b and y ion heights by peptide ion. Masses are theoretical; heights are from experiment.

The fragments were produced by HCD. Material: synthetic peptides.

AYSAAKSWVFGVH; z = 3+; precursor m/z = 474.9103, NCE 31
{156.077, 100} y1
{235.108, 18} b2
{255.145, 7} y2
{312.167, 15} y3
{322.140, 4} b3
{393.177, 2} b4
{459.235, 32} y4
{480.259, 9} y8++
{515.777, 9} y9++
{551.296, 10} y10++
{558.303, 11} y5
{592.309, 1} b6
{594.812, 41} y11++
{676.343, 5} y12++
{679.341, 1} b7
{744.383, 9} y6
{831.415, 20} y7
{959.510, 3} y8
{1030.547, 3} y9

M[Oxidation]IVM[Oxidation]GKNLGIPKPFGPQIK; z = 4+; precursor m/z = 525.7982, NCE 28
{147.113, 9} y1
{260.197, 2} y2
{261.127, 12} b2
{346.677, 1} b6++
{360.195, 7} b3
{393.729, 46} y7++
{403.699, 2} b7++
{457.777, 4} y8++
{460.241, 4} b8++
{470.282, 2} y13+++
{485.308, 2} y4
{488.751, 6} b9++
{506.303, 61} y9++
{507.231, 3} b4
{531.987, 9} y15+++
{542.330, 12} y5
{545.293, 4} b10++
{562.845, 6} y10++
{564.252, 1} b5
{580.999, 36} y16+++
{591.356, 60} y11++
{614.022, 100} y17+++
{647.898, 14} y12++
{651.717, 16} y18+++
{689.398, 10} y6
{692.347, 3} b6
{704.919, 14} y13++
{768.967, 1} y14++
{786.451, 64} y7
{797.477, 7} y15++
{806.390, 3} b7
{870.995, 2} y16++
{914.546, 3} y8
{976.495, 5} b9
{1011.599, 9} y9
{1089.579, 3} b10

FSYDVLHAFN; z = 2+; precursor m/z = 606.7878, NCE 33
{133.061, 25} y1
{235.108, 100} b2
{280.129, 5} y2
{351.166, 3} y3
{398.171, 2} b3
{431.708, 11} b7++
{467.227, 6} b8++
{488.225, 71} y4
{489.738, 2} y8++
{513.198, 15} b4
{601.309, 30} y5
{612.266, 3} b5
{700.378, 23} y6
{725.350, 3} b6
{815.405, 33} y7
{862.409, 5} b7
{933.446, 18} b8
{978.468, 36} y8
{1065.500, 31} y9
{1080.515, 3} b9

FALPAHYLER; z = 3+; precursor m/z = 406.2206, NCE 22
{175.119, 2} y1
{219.113, 23} b2
{319.176, 1} b6++
{332.197, 2} b3
{359.188, 13} y5++
{394.706, 5} y6++
{417.246, 3} y3
{443.233, 100} y7++
{499.775, 67} y8++
{535.293, 26} y9++
{580.309, 9} y4
{717.368, 6} y5
{788.405, 5} y6
{885.458, 9} y7

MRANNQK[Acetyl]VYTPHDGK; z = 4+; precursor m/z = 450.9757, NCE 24
{147.113, 5} y1
{204.134, 22} y2
{237.118, 17} b4++
{277.140, 14} y5++
{288.149, 6} b2
{294.140, 27} b5++
{306.156, 4} y8+++
{319.161, 15} y3
{327.664, 20} y6++
{358.169, 12} b6++
{359.186, 4} b3
{362.857, 13} y9+++
{405.544, 17} y10+++
{409.196, 53} y7++
{443.222, 34} b7++
{456.220, 18} y4
{458.730, 63} y8++
{473.229, 33} b4
{543.783, 63} y9++
{553.273, 100} y5
{587.272, 40} b5
{654.321, 60} y6
{715.330, 53} b6
{799.381, 5} b13++
{817.384, 45} y7
{885.436, 4} b7
{916.452, 3} y8

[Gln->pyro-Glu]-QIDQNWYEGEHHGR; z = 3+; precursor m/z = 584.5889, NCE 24
{175.119, 4} y1
{225.123, 15} b2
{232.140, 4} y2
{253.633, 4} y4++
{340.150, 18} b3
{346.665, 22} y6++
{369.199, 8} y3
{411.186, 21} y7++
{468.209, 9} b4
{492.718, 100} y8++
{506.258, 7} y4
{582.252, 19} b5
{585.757, 80} y9++
{642.779, 86} y10++
{692.322, 8} y6
{706.808, 16} y11++
{764.322, 23} y12++
{768.331, 12} b6
{821.365, 5} y7
{984.428, 3} y8

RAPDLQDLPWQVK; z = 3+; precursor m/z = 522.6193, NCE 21
{147.113, 3} y1
{228.146, 2} b2
{246.181, 2} y2
{277.158, 9} b5++
{329.190, 30} y5++
{341.188, 14} b6++
{374.240, 2} y3
{385.732, 6} y6++
{398.701, 28} b7++
{440.225, 23} b4
{455.243, 12} b8++
{507.274, 3} y8++
{553.309, 24} b5
{560.319, 5} y4
{657.372, 100} y5
{660.838, 2} b11++
{681.368, 6} b6
{710.373, 2} b12++
{770.456, 7} y6
{796.395, 52} b7
{885.483, 25} y7
{909.479, 11} b8
{1013.541, 1} y8

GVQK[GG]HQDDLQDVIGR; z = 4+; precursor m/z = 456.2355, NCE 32
{157.097, 7} b2
{173.116, 2} y3++
{175.119, 17} y1
{232.140, 33} y2
{285.156, 3} b3
{345.224, 100} y3
{444.293, 20} y4
{511.736, 19} b8++
{527.294, 2} b4
{559.320, 34} y5
{568.278, 12} b9++
{632.307, 4} b10++
{664.353, 3} b5
{687.378, 3} y6
{689.821, 7} b11++
{792.411, 1} b6
{907.438, 3} b7
{1022.465, 7} b8
{1135.549, 3} b9

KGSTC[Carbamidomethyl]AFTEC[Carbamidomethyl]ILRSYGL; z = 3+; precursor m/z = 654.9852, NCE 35
{132.102, 46} y1
{186.124, 4} b2
{189.123, 41} y2
{273.156, 3} b3
{352.187, 5} y3
{427.197, 9} b8++
{534.234, 11} b5
{595.320, 41} y5
{605.271, 41} b6
{708.404, 100} y6
{752.340, 36} b7
{762.869, 18} b13++
{806.385, 17} b14++
{821.488, 48} y7
{853.387, 19} b8
{887.916, 8} b15++
{916.427, 10} b16++
{981.519, 53} y8
{1110.561, 15} y9
{1142.460, 10} b10
{1211.609, 8} y10
{1255.545, 3} b11

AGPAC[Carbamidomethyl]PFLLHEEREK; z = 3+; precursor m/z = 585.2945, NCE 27
{129.066, 8} b2
{226.119, 14} b3
{297.156, 11} b4
{414.204, 6} y6++
{457.186, 6} b5
{561.299, 3} y4
{649.349, 100} y10++
{690.342, 8} y5
{729.364, 92} y11++
{764.882, 64} y12++
{813.409, 42} y13++
{814.392, 11} b8
{827.401, 8} y6
{841.920, 11} y14++
{940.485, 6} y7

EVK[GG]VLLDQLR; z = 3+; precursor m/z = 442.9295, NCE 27
{175.119, 15} y1
{229.118, 6} b2
{266.148, 2} y4++
{288.203, 8} y2
{322.690, 6} y5++
{342.208, 12} b5++
{379.232, 2} y6++
{416.262, 29} y3
{471.256, 3} b3
{531.289, 100} y4
{549.835, 7} y8++
{570.325, 3} b4
{644.373, 70} y5
{683.409, 5} b5
{757.457, 17} y6
{856.525, 2} y7

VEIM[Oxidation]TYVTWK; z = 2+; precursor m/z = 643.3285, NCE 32
{147.113, 24} y1
{229.118, 100} b2
{333.192, 25} y2
{342.202, 13} b3
{434.240, 52} y3
{472.731, 6} y7++
{489.238, 3} b4
{529.273, 11} y8++
{533.308, 20} y4
{590.285, 3} b5
{696.372, 24} y5
{753.349, 2} b6
{797.419, 58} y6
{944.455, 43} y7
{1057.539, 29} y8
{1186.581, 8} y9